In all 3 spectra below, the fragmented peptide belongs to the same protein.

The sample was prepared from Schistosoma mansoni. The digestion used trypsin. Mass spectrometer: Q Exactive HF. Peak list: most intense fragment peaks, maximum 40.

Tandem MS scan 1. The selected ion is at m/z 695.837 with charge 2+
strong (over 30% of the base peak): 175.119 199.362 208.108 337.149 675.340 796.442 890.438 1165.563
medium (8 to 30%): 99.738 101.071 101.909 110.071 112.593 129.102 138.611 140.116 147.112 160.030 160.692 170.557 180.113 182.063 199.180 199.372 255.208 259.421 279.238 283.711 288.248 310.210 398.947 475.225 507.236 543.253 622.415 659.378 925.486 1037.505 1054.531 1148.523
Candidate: QPQFSQSINADR
Confidence: 99%
Identified fragments:
175.119,y1
475.225,y4
675.340,y6
890.438,y8
1037.505,y9
1165.563,y10
1148.523,y10-NH3
208.108,b2-H2O
337.149,b3-NH3
101.071,a1

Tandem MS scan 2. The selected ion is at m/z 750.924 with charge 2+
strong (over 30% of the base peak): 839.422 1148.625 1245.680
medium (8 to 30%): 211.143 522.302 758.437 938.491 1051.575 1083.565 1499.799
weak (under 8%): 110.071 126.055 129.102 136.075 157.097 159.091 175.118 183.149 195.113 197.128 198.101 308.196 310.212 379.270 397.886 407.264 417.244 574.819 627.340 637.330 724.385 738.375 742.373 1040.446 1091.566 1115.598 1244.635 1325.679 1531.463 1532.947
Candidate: GVVPPLVTTDFISR
Confidence: 99%
Identified fragments:
175.118,y1
522.302,y4
637.330,y5
738.375,y6
839.422,y7
938.491,y8
1051.575,y9
1148.625,y10
574.819,y10^2+
1245.680,y11
157.097,b2
129.102,a2
183.149,int(PL-CO)
195.113,int(PP)
197.128,int(VP)
211.143,int(PL)
308.196,int(PPL)
310.212,int(PLV)
407.264,int(VPPL)
Further peaks fit a co-eluting peptide: VRELEDLLDLER/2 at m/z 750.40, with y3 417.244, b5 627.340, b6 742.373, y6 758.437, b9 1083.565, y9 1115.598, y10 1244.635

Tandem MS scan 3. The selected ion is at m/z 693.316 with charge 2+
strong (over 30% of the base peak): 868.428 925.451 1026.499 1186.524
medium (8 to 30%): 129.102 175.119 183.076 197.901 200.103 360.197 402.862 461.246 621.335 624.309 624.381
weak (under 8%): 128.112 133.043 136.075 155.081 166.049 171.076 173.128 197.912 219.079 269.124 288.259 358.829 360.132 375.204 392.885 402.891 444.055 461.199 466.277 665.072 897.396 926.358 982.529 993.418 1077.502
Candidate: AQC[+57.0215]TGPFYTGQR
Confidence: 99%
Identified fragments:
175.119,y1
360.197,y3
461.246,y4
624.309,y5
868.428,y7
925.451,y8
1026.499,y9
1186.524,y10
200.103,b2
360.132,b3
183.076,b2-NH3
155.081,int(GP)
133.043,imm(C(cam))
136.075,imm(Y)

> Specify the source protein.
Sec24-related C, d (G4VKC5).

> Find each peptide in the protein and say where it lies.
QPQFSQSINADR (165-176), AQCTGPFYTGQR (189-200), GVVPPLVTTDFISR (201-214).

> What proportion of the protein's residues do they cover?
38 of 980 residues (4%).